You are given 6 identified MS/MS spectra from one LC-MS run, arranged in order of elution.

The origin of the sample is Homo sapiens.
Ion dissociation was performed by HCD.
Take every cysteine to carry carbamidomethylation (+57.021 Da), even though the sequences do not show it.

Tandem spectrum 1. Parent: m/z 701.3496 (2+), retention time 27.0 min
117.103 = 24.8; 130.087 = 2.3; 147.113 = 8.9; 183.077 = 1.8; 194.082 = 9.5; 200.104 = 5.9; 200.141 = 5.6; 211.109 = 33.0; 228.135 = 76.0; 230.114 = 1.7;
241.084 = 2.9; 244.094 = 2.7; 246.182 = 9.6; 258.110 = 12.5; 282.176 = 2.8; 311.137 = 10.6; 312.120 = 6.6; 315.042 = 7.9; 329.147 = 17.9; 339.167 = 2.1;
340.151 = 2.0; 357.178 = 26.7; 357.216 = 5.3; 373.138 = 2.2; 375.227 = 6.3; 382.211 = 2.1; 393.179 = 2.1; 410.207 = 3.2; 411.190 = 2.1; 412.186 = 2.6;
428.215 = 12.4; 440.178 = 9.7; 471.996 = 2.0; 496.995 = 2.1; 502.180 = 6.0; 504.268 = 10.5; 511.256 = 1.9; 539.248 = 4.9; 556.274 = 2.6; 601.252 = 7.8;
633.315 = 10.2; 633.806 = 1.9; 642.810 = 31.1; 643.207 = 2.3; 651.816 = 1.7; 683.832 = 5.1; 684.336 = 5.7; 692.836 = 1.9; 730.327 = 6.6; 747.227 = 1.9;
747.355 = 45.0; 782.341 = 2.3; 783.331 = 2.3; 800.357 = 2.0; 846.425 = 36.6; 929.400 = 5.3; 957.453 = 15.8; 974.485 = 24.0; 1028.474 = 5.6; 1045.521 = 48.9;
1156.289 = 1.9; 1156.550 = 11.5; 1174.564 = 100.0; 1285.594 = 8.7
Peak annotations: 147.113 y1, 246.182 y2, 375.227 y3, 504.268 y4, 633.315 y5, 747.355 y6, 846.425 y7, 974.485 y8, 1045.521 y9, 1174.564 y10, 651.816 y11^2, 228.135 b2, 357.178 b3, 428.215 b4, 556.274 b5, 130.087 y1-NH3, 357.216 y3-H2O, 730.327 y6-NH3, 957.453 y8-NH3, 1156.550 y10-H2O, 1285.594 y11-NH3, 642.810 y11-H2O^2, 211.109 b2-NH3, 339.167 b3-H2O, 340.151 b3-NH3, 410.207 b4-H2O, 411.190 b4-NH3, 539.248 b5-NH3, 200.141 a2, 692.836 precursor-NH3^2, 200.104 internal-AQ, 230.114 internal-QE-CO, 244.094 internal-NE, 258.110 internal-QE, 311.137 internal-QEA-H2O, 329.147 internal-QEA, 373.138 internal-NEE, 502.180 internal-NEEE
Putative peptide: VQEAQVNEEEVK (0.99)
Cleavages seen: 11 of 11
Residues the ladder does not order: none

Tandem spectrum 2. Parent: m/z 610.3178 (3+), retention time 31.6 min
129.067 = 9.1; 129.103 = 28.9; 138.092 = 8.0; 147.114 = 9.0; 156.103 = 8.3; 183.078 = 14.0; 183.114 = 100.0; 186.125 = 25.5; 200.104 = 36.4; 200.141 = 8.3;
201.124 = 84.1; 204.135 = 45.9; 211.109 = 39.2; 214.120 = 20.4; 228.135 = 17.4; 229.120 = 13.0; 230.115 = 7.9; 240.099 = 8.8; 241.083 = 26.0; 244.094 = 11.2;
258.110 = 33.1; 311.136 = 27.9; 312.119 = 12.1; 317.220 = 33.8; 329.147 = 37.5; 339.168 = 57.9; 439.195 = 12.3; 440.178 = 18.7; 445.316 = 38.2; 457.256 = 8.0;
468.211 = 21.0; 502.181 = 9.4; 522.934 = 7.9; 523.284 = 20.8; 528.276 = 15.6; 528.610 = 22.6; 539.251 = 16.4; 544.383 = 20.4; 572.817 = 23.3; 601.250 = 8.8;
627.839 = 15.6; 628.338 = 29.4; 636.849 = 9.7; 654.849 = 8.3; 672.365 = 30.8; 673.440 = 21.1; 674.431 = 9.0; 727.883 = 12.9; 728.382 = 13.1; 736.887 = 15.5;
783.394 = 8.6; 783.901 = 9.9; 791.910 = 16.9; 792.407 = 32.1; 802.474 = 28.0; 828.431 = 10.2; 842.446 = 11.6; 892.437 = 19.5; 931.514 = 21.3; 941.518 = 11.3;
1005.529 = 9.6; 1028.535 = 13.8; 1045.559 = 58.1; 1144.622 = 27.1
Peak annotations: 317.220 y3, 445.316 y4, 544.383 y5, 802.474 y7, 931.514 y8, 1045.559 y9, 523.284 y9^2, 1144.622 y10, 572.817 y10^2, 636.849 y11^2, 672.365 y12^2, 736.887 y13^2, 229.120 b2, 457.256 y8-H2O^2, 1028.535 y9-NH3, 627.839 y11-H2O^2, 628.338 y11-NH3^2, 727.883 y13-H2O^2, 791.910 y14-H2O^2, 792.407 y14-NH3^2, 211.109 b2-H2O, 339.168 b3-H2O, 468.211 b4-H2O, 539.251 b5-H2O, 201.124 a2, 186.125 internal-KG, 200.104 internal-AQ, 200.141 internal-VQ-CO, 214.120 internal-VN, 228.135 internal-VQ, 230.115 internal-QE-CO, 240.099 internal-QE-H2O, 244.094 internal-NE, 258.110 internal-QE, 311.136 internal-QEA-H2O, 329.147 internal-QEA, 502.181 internal-NEEE, 728.382 y13-H2O^2 13C
Putative peptide: EVQEAQVNEEEVKGKI (0.99)
Cleavages seen: 11 of 15
Residues the ladder does not order: E1-V2, G14-I16

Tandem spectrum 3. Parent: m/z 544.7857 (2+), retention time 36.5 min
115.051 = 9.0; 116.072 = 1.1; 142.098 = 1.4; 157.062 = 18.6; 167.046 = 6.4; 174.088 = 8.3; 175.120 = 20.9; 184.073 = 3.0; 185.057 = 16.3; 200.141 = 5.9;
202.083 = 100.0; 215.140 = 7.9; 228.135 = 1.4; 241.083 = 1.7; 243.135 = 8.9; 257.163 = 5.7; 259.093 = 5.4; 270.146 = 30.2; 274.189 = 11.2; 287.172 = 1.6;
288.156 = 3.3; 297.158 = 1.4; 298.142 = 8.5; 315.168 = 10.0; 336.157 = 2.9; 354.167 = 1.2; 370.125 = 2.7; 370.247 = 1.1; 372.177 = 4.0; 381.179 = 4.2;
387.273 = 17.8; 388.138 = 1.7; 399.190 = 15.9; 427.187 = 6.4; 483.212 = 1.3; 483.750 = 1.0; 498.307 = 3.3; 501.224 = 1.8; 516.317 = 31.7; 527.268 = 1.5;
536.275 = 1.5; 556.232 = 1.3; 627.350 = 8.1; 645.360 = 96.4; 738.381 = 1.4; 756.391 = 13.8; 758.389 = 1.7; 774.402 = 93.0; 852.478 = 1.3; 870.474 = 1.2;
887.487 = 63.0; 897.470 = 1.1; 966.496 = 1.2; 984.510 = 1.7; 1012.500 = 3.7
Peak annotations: 175.120 y1, 274.189 y2, 387.273 y3, 516.317 y4, 645.360 y5, 774.402 y6, 887.487 y7, 202.083 b2, 315.168 b3, 257.163 y2-NH3, 370.247 y3-NH3, 498.307 y4-H2O, 627.350 y5-H2O, 756.391 y6-H2O, 984.510 y8-NH3, 184.073 b2-H2O, 185.057 b2-NH3, 297.158 b3-H2O, 298.142 b3-NH3, 427.187 b4-NH3, 556.232 b5-NH3, 174.088 a2, 287.172 a3, 536.275 precursor-NH3^2, 200.141 internal-NL-CO, 215.140 internal-LE-CO, 228.135 internal-NL, 241.083 internal-EE-H2O, 243.135 internal-LE, 259.093 internal-EE, 354.167 internal-LEE-H2O, 370.125 internal-EEE-H2O, 372.177 internal-LEE, 388.138 internal-EEE, 501.224 internal-LEEE
Putative peptide: SNLEEEIVR (0.99)
Cleavages seen: 7 of 8
Residues the ladder does not order: S1-N2

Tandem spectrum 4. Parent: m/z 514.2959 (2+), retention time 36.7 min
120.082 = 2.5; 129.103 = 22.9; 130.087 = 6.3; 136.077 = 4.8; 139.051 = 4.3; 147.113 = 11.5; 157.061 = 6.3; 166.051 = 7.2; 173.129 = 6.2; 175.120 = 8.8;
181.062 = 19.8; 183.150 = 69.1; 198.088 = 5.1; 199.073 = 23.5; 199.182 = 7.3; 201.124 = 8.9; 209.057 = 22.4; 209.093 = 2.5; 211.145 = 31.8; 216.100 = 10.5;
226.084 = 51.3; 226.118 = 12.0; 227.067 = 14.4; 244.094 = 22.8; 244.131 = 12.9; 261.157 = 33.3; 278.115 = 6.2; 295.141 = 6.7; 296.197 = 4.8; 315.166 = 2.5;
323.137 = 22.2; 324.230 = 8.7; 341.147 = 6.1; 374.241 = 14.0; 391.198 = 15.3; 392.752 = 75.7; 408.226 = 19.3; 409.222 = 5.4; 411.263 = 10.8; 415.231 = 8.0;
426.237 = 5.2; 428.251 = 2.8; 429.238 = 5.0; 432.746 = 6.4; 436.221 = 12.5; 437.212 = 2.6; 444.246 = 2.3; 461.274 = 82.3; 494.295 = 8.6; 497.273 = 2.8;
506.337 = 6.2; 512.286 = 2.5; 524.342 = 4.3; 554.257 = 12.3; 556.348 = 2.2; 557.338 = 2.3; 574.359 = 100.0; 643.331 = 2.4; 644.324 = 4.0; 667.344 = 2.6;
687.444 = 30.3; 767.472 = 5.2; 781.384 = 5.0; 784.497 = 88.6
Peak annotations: 147.113 y1, 261.157 y2, 374.241 y3, 461.274 y4, 574.359 y5, 687.444 y6, 784.497 y7, 392.752 y7^2, 244.094 b2, 341.147 b3, 129.103 y1-H2O, 130.087 y1-NH3, 244.131 y2-NH3, 444.246 y4-NH3, 556.348 y5-H2O, 767.472 y7-NH3, 226.084 b2-H2O, 227.067 b2-NH3, 323.137 b3-H2O, 436.221 b4-H2O, 216.100 a2, 173.129 internal-IS-CO, 183.150 internal-PI-CO, 201.124 internal-IS, 211.145 internal-PI, 315.166 internal-SLN, 324.230 internal-PII, 411.263 internal-PIIS, 428.251 internal-ISLN
Putative peptide: ENPIISLNK (0.99)
Cleavages seen: 7 of 8
Residues the ladder does not order: E1-N2

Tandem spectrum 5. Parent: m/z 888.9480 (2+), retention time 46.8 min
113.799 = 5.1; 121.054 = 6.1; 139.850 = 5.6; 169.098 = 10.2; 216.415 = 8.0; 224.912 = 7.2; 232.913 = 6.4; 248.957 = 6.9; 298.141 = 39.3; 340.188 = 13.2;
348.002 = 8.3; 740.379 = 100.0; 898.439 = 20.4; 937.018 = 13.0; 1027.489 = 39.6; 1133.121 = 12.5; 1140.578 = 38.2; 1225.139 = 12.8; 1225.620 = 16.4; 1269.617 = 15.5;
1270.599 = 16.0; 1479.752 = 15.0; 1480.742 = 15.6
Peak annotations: 740.379 y6, 898.439 y8, 1027.489 y9, 1140.578 y10, 1269.617 y11, 1479.752 y13, 169.098 b2, 298.141 b3, 340.188 internal-EPI
Putative peptide: PAEPIEIEASHADIER (0.90)
Cleavages seen: 7 of 15
Residues the ladder does not order: P1-A2, P4-I5, A9-S10, H11-R16

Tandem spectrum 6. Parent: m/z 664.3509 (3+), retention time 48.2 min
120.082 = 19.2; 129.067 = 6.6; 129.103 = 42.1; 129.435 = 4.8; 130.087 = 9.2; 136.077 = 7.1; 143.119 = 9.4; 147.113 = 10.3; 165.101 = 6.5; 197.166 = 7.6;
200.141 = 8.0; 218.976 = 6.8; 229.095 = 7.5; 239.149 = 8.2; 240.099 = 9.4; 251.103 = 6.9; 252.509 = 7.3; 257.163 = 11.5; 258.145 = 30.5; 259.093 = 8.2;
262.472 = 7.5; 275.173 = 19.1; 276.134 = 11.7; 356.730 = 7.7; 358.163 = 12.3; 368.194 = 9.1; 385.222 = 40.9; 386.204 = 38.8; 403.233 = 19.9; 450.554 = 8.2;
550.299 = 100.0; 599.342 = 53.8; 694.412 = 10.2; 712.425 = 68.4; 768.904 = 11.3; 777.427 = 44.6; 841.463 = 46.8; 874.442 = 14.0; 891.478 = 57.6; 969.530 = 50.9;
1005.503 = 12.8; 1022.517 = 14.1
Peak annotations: 147.113 y1, 275.173 y2, 403.233 y3, 550.299 y4, 777.427 y6, 891.478 y7, 1022.517 y8, 599.342 b5, 712.425 b6, 841.463 b7, 969.530 b8, 129.103 y1-H2O, 130.087 y1-NH3, 257.163 y2-H2O, 258.145 y2-NH3, 385.222 y3-H2O, 386.204 y3-NH3, 874.442 y7-NH3, 694.412 b6-H2O, 229.095 internal-NN, 259.093 internal-EE, 276.134 internal-FQ, 358.163 internal-VEE, 120.082 Imm-F
Putative peptide: KLVEEIEQMNNLFQQK (0.99)
Cleavages seen: 10 of 15
Residues the ladder does not order: K1-E5, N11-L12